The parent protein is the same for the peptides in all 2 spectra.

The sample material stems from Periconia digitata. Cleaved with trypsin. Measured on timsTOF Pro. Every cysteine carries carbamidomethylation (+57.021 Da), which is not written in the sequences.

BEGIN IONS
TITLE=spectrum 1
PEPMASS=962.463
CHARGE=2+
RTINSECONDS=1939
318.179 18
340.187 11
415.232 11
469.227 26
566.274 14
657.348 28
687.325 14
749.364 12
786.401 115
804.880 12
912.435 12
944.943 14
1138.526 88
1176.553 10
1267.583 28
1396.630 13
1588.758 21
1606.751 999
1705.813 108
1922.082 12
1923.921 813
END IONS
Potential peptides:
1) AFVPLEEPEYTVETSGR	firm
Fragment assignments:
mz,ion
318.179,b_3
340.187,internal PLE
415.232,b_4
469.227,internal PLEE
566.274,internal PLEEP
657.348,b_6
749.364,y_7
786.401,b_7
912.435,y_8
1138.526,y_10
1267.583,y_11
1396.630,y_12
1588.758,y_14-H2O
1606.751,y_14
1705.813,y_15
1923.921,parent

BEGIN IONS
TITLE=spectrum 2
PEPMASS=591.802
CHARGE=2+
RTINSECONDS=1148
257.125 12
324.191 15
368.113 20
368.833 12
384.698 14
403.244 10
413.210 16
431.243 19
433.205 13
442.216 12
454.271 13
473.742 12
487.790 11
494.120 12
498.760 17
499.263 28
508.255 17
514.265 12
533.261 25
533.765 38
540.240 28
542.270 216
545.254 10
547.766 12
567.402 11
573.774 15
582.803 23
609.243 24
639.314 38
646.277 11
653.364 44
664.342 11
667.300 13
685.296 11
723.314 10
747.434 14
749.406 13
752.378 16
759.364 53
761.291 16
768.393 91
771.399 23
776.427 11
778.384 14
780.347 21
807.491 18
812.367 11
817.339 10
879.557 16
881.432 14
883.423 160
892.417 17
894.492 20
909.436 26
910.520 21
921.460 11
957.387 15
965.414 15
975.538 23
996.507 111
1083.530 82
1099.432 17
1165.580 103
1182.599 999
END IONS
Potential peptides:
1) VSLDDHIEVR	firm
Fragment assignments:
mz,ion
384.698,y_6++
433.205,y_7-H2O++
442.216,y_7++
498.760,y_8++
533.261,y_9-H2O++
533.765,y_9-NH3++
542.270,y_9++
582.803,parent-H2O++
653.364,y_5
667.300,b_6
768.393,y_6
881.432,a_8
883.423,y_7
909.436,b_8
996.507,y_8
1083.530,y_9
1182.599,parent

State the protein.
Uncharacterized protein (PDIGIT_LOCUS6536, A0A9W4UC53).

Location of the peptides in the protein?
AFVPLEEPEYTVETSGR (244-260), VSLDDHIEVR (672-681).

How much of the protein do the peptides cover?
27 of its 1414 residues (2%).